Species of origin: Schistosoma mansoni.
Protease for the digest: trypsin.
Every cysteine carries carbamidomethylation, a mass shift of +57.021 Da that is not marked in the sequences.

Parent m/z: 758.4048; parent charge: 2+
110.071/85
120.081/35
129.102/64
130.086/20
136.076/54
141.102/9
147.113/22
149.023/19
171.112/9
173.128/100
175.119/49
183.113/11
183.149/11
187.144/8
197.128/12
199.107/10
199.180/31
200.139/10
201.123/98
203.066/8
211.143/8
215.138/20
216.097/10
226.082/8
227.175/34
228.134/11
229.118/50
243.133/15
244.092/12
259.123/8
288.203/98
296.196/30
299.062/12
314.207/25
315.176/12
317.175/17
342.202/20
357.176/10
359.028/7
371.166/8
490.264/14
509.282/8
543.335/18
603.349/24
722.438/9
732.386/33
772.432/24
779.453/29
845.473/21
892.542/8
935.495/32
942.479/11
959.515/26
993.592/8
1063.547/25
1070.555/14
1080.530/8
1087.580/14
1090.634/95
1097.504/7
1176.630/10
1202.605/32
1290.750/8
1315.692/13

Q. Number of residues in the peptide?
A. 13 residues in total.

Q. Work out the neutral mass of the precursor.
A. 1514.795 Da, where the mass equals 2 times (m/z − 1.00728).

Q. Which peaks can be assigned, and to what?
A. 173.13 -> a2 | 175.12 -> y1 | 183.11 -> b2-H2O | 201.12 -> b2 | 288.20 -> y2 | 296.20 -> b3-H2O | 314.21 -> b3 | 342.20 -> int ILD | 357.18 -> int LDQ | 490.26 -> y4 | 603.35 -> y5 | 732.39 -> y6 | 845.47 -> y7 | 942.48 -> y8-NH3 | 959.52 -> y8 | 1070.56 -> y9-NH3 | 1087.58 -> y9 | 1202.61 -> y10 | 1315.69 -> y11

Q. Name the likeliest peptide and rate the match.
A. {"SILDQNLEISDLR": 0.99}
Apparently also in the isolation window: LLSLPTIGPSHLLR (2+, m/z 758.96): 227.18 -> b2 | 779.45 -> y7 | 892.54 -> y8 | 1090.63 -> y10 | 1290.75 -> y12